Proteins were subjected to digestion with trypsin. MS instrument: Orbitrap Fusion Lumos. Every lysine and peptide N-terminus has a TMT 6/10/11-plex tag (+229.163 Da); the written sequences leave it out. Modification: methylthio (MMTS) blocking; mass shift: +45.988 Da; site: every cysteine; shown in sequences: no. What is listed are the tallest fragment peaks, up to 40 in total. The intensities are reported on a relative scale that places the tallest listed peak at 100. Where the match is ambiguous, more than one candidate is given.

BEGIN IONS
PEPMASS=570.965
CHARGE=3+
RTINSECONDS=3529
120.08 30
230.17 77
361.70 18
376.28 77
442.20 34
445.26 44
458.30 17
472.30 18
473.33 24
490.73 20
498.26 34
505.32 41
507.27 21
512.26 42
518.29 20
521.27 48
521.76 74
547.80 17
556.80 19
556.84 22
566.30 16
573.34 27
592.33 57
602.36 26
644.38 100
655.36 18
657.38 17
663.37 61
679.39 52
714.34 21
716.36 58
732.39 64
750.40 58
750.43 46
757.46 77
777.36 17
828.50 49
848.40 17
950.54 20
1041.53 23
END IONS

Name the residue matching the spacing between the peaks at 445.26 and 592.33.
The interval measures 147.07 and matches phenylalanine (F), residue mass 147.07.

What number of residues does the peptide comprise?
Residue count: 13.

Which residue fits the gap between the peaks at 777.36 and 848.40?
Here the gap is 71.04, a match for alanine (A) with its residue mass of 71.04.

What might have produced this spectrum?
1. QSFASLALRPQS[Phospho]P (confident, 99%)

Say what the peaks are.
777.36 [y6+], 848.40 [y7+], 445.26 [b2+], 592.33 [b3+], 663.37 [b4+], 750.40 [b5+], 602.36 [b9++], 566.30 [y5-H3PO4+], 679.39 [y6-H3PO4+], 750.43 [y7-H3PO4+], 950.54 [y9-H3PO4+], 732.39 [b5-H2O+], 120.08 [immonium F], 230.17 [cleaved tag]

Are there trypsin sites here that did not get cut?
Zero.